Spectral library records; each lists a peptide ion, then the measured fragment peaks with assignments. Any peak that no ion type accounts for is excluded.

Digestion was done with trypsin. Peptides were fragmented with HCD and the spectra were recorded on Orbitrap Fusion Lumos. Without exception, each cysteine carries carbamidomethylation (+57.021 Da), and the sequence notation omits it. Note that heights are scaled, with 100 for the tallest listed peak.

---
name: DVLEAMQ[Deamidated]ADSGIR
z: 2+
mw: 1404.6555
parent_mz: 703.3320
mz_values: [175.118, 187.070, 187.107, 215.101, 215.138, 243.133, 288.202, 314.169, 328.185, 432.255, 457.227, 528.265, 547.279, 618.318, 729.350, 747.360, 878.398, 949.435, 1060.467, 1078.477, 1191.561]
intensity_values: [14, 4, 56, 47, 10, 31, 7, 20, 26, 39, 15, 6, 17, 41, 7, 62, 77, 100, 11, 70, 25]
ann: ["y1", "internal-AD", "a2", "b2", "internal-LE-28", "internal-LE", "y2", "internal-LEA", "b3", "y4", "b4", "b5", "y5", "y6", "y7-18", "y7", "y8", "y9", "y10-18", "y10", "y11"]
Posterior probability: 99%

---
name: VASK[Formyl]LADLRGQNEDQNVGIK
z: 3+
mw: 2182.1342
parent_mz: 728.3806
mz_values: [171.111, 226.117, 244.128, 258.143, 260.195, 297.154, 315.164, 317.217, 357.211, 396.222, 416.285, 658.384, 679.340, 735.882, 773.408, 793.394, 828.913, 885.453, 963.497, 1007.014, 1042.532]
intensity_values: [24, 8, 35, 6, 9, 12, 10, 31, 7, 10, 7, 16, 10, 83, 11, 29, 76, 100, 37, 88, 35]
ann: ["b2", "internal-SK[Formyl]-18", "internal-SK[Formyl]", "b3", "y2", "internal-ASK[Formyl]-18", "internal-ASK[Formyl]", "y3", "internal-SK[Formyl]L", "b4-18", "y4", "y6", "y12^2", "y13^2", "y7", "y14^2", "y15^2", "y16^2", "y17^2", "y18^2", "y19^2"]
Posterior probability: 90%

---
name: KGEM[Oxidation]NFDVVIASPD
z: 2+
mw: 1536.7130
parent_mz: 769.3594
mz_values: [157.097, 185.091, 231.096, 300.118, 318.128, 371.154, 419.671, 469.206, 518.739, 723.312, 774.339, 838.336, 873.402, 909.410, 937.403, 972.471, 1008.471, 1036.470, 1085.555, 1149.553, 1156.592, 1220.592, 1243.621, 1289.616, 1307.623]
intensity_values: [2, 5, 100, 4, 21, 3, 2, 6, 8, 3, 2, 12, 3, 3, 32, 6, 5, 50, 4, 10, 5, 7, 5, 3, 10]
ann: ["internal-SP-28", "internal-SP", "y2", "y3-18", "y3", "y4-18", "b7^2", "b8^2", "b9^2", "b6", "b7-64", "b7", "b8-64", "a8", "b8", "b9-64", "a9", "b9", "b10-64", "b10", "b11-64", "b11", "b12-64", "b12-18", "b12"]
Posterior probability: 99%

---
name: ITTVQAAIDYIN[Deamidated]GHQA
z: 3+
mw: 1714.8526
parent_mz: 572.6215
mz_values: [173.127, 187.143, 197.127, 200.102, 201.086, 201.122, 215.138, 218.112, 229.117, 251.101, 266.123, 271.138, 279.096, 298.174, 300.154, 310.113, 329.180, 355.171, 371.190, 397.242, 412.191, 415.253, 423.196, 430.227, 438.171, 510.192, 527.218, 543.311, 596.337, 614.347, 640.301, 667.373, 685.383, 803.363, 900.379, 913.493, 918.389, 1031.473, 1173.546]
intensity_values: [4, 6, 3, 7, 3, 4, 8, 4, 8, 12, 4, 5, 3, 8, 4, 25, 5, 12, 4, 7, 12, 4, 6, 4, 23, 13, 100, 7, 8, 17, 37, 13, 16, 18, 5, 10, 25, 7, 3]
ann: ["internal-TV-28", "a2", "b2-18", "y2-18", "y2-17", "internal-TV", "b2", "y2", "internal-ID", "internal-DY-28", "internal-HQ", "internal-QAA", "internal-DY", "b3-18", "internal-AID", "internal-N[Deamidated]GH", "internal-TVQ", "y3", "internal-AAID", "b4-18", "y4", "b4", "internal-IN[Deamidated]GH", "internal-TTVQ", "internal-N[Deamidated]GHQ", "y5-17", "y5", "b5", "b6-18", "b6", "y6", "b7-18", "b7", "y7", "y8-18", "b9", "y8", "y9", "y11"]
Posterior probability: 99%